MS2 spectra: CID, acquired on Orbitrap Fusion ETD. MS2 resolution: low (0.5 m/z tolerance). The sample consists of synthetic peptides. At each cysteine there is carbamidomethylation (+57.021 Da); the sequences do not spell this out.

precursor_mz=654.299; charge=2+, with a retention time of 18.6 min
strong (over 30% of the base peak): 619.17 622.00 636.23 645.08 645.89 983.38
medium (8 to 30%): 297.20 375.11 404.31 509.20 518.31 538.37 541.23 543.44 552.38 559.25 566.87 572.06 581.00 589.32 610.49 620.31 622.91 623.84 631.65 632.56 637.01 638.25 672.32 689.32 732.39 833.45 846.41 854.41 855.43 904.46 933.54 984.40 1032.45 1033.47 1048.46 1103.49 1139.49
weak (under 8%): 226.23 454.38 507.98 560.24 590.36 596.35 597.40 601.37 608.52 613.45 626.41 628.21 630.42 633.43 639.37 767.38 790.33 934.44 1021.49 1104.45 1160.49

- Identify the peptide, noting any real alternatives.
  MGADSNITNKAGE (99%)

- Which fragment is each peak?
  404.31 y(4) | 518.31 y(5) | 619.17 y(6) | 732.39 y(7) | 846.41 y(8) | 933.54 y(9) | 1048.46 y(10) | 375.11 b(4) | 689.32 b(7) | 790.33 b(8) | 904.46 b(9) | 1032.45 b(10) | 1103.49 b(11) | 552.38 b(11) 2+ | 1160.49 b(12) | 581.00 b(12) 2+ | 601.37 y(6)-H2O | 559.25 b(6)-NH3 | 672.32 b(7)-NH3 | 645.08 parent-H2O 2+ | 620.31 y(6) isotope | 934.44 y(9) isotope | 1104.45 b(11) isotope